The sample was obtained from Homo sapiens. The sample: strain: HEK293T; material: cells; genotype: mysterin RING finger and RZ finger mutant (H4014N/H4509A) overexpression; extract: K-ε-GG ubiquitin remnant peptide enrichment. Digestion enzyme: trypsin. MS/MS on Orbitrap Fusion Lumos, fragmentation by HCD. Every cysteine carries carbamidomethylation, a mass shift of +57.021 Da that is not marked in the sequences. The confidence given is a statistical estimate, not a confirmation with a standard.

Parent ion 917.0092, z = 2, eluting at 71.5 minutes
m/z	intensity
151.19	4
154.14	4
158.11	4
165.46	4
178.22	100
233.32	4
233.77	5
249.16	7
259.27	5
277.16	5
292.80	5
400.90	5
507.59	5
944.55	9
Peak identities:
- a2, 249.16
- b2, 277.16
- y7, 944.55
Call: IYVDDGLISLQVK[GG]QK
Conf.: about even, 55%
Observed mass: 1832.004 Da